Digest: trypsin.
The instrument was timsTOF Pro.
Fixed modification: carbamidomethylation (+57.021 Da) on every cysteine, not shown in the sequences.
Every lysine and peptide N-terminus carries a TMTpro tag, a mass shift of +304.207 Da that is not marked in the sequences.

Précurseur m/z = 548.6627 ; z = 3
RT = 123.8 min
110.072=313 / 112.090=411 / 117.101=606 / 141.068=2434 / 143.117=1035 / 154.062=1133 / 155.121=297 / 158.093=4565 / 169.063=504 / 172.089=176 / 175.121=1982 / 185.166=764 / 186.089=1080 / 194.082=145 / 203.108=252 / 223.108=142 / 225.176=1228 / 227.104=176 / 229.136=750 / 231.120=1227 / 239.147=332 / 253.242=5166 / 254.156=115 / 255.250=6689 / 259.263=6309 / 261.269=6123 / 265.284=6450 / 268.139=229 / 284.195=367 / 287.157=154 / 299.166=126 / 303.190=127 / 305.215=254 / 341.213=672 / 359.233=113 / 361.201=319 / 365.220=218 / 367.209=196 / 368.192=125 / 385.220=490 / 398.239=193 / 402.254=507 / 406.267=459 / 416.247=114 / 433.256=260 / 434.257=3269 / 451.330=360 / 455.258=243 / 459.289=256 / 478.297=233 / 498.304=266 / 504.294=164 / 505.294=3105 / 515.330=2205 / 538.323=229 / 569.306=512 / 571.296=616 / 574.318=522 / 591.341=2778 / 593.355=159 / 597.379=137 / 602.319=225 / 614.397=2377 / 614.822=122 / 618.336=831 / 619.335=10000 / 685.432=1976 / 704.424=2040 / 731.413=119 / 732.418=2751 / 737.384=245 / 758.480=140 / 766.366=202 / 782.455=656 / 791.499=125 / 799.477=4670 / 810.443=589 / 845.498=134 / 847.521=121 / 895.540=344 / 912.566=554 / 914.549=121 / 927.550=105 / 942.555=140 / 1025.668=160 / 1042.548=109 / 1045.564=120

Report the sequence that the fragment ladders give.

The 3+ precursor ion, m/z 548.6627, has neutral mass 1642.966 Da.

We read the y series from the C-terminus, starting from water plus a proton (19.018):
y1 175.121: +156.103 = R
y? 515.330: +340.209 = an unread stretch
y? 614.397: +99.067 = V
y? 685.432: +71.035 = A
y? 799.477: +114.045 = N
y? 912.566: +113.089 = L/I
Delta mass, final y ion to intact peptide (MH+): 731.41 = an unread stretch

Stepping through the b ions from the N-terminus, beginning from a proton (1.007):
b1 434.257: +433.250 = E with the terminal +304.21
b2 505.294: +71.037 = A
b3 619.335: +114.041 = N
b4 732.418: +113.083 = L/I
b5 845.498: +113.080 = L/I

Combined: EANLLNAV<340.209>R. These steps give only the mass of each gap. L stands for leucine or isoleucine, which have the same mass.

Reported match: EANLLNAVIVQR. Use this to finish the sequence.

Gap 340.209 -> IVQ (340.211)
Total: 1642.969 Da calculated, 1642.966 Da from the precursor.

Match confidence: very strong
Peak identities:
158.093: y1-NH3
175.121: y1
186.089: int(AN)
284.195: int(AVI)
305.215: cleaved tag
385.220: y3-NH3
398.239: int(LNAV)
406.267: a1
434.257: b1
455.258: int(NLLN)
498.304: y4-NH3
505.294: b2
515.330: y4
591.341: a3
614.397: y5
619.335: b3
685.432: y6
704.424: a4
732.418: b4
782.455: y7-NH3
799.477: y7
845.498: b5
895.540: y8-NH3
912.566: y8